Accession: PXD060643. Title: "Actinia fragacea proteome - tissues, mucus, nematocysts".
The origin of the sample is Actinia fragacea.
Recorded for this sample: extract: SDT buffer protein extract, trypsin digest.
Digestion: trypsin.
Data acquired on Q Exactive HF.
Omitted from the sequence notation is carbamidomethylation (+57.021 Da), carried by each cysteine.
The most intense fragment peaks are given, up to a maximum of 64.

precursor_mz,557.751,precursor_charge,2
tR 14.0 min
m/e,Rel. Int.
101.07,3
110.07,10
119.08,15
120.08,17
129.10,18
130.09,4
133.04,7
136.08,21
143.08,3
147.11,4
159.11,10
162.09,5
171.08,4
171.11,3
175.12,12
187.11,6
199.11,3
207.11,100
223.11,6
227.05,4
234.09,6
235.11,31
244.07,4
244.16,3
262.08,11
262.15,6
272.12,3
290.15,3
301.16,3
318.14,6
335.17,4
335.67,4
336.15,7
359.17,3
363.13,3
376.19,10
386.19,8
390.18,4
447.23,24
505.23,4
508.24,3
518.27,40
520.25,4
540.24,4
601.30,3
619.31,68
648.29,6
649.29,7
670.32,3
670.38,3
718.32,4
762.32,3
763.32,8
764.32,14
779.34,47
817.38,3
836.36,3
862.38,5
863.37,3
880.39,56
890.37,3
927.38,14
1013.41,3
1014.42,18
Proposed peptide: SFTCTAANSR (confident, 99%)
Mods: only the fixed ones | Elemental formula: C44H71N15O17S | Calculated monoisotopic mass: 1113.4873 Da | Explained intensity: 67% | Neutral mass: 1113.487 Da | Order not shown by the fragments: S1-F2
Interpreted peaks: [(120.08, "imm(F)"), (133.04, "imm(C(cam))"), (143.08, "int(AA)"), (175.12, "y1"), (207.11, "a2"), (234.09, "int(TC-CO)"), (235.11, "b2"), (244.07, "int(TC-H2O)"), (262.08, "int(TC)"), (262.15, "y2"), (301.16, "y6-H2O²⁺"), (318.14, "b3-H2O"), (336.15, "b3"), (359.17, "y3-NH3"), (363.13, "int(TCT)"), (376.19, "y3"), (390.18, "y7²⁺"), (447.23, "y4"), (505.23, "y9-H2O²⁺"), (518.27, "y5"), (601.30, "y6-H2O"), (619.31, "y6"), (762.32, "y7-NH3"), (779.34, "y7"), (862.38, "y8-H2O"), (863.37, "y8-NH3"), (880.39, "y8")]